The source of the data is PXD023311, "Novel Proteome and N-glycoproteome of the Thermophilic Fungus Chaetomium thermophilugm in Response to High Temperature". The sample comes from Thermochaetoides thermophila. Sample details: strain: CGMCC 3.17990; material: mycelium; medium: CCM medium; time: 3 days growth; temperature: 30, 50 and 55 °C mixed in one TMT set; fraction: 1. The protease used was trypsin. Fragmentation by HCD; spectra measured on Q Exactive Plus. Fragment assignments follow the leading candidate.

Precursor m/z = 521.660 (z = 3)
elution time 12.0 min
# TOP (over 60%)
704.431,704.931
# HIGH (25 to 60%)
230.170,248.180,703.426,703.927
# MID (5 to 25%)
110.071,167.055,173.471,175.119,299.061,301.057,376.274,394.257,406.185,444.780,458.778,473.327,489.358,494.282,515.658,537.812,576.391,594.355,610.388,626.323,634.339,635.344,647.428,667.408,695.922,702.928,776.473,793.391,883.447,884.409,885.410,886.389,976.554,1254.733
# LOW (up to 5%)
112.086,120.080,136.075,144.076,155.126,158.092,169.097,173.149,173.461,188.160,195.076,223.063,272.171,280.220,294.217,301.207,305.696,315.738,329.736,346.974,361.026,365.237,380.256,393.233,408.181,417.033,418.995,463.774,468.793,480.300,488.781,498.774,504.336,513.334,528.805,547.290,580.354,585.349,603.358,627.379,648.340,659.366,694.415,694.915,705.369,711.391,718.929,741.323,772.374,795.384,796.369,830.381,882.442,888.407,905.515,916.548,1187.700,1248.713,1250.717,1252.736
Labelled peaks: 376.274 (y1), 489.358 (y2), 576.391 (y3), 647.428 (y4), 776.473 (y5), 905.515 (y6), 976.554 (y7), 488.781 (y7 2+), 294.217 (b1 2+), 329.736 (b2 2+), 394.257 (b3 2+), 916.548 (b4), 458.778 (b4 2+), 537.812 (b6 2+), 1187.700 (b7), 594.355 (b7 2+), 528.805 (b6-H2O 2+), 585.349 (b7-H2O 2+), 515.658 (precursor-H2O 3+), 230.170 (cleaved tag)
Peptide call: [+229.1629]-K[+229.1629]AEEASLK[+229.1629] (prob. 0.99)
Mods: a TMT 6/10/11-plex tag on the N-terminus, a TMT 6/10/11-plex tag on K1 and a TMT 6/10/11-plex tag on K8
Molecular formula: C61[13C]12H126N13[15N]3O20
Intensity explained: 20%
Bond coverage: 7 of 7
Source protein: Pre-mRNA-splicing factor SYF2 (CTHT_0024880, G0S5N3)
Protein positions: 268-275
Precursor neutral mass: 1561.958 Da